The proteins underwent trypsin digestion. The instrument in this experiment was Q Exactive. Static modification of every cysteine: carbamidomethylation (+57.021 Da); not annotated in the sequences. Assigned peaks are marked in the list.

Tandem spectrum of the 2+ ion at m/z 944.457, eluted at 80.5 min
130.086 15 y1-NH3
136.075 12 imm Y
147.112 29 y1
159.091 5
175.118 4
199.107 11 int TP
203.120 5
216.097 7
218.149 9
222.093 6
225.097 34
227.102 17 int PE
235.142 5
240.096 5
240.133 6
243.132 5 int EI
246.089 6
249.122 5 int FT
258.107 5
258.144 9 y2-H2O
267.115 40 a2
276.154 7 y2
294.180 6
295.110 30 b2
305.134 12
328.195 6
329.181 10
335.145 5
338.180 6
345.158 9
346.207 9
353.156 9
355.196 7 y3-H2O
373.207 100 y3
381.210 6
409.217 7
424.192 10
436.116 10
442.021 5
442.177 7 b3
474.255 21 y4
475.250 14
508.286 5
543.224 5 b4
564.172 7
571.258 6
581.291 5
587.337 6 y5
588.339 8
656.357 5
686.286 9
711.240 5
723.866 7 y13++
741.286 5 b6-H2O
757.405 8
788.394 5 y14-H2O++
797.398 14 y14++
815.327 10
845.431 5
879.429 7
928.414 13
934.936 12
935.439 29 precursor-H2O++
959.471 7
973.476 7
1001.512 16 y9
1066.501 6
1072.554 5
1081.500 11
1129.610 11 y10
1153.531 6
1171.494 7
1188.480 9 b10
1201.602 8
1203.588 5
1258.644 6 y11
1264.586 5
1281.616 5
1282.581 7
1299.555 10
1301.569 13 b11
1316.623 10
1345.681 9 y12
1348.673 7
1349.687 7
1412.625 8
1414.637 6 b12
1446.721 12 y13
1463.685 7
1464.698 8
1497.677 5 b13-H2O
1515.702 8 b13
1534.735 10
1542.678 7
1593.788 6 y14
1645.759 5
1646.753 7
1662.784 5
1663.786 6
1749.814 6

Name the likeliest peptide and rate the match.
#1 MYFTSEKGDEILTPEK (confident)

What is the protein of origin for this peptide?
Ig-like domain-containing protein (A0A671USN8), residues 390 to 405.

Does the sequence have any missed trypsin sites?
1, located after K7.

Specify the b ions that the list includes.
b2, b3, b4, b10, b11, b12 and b13.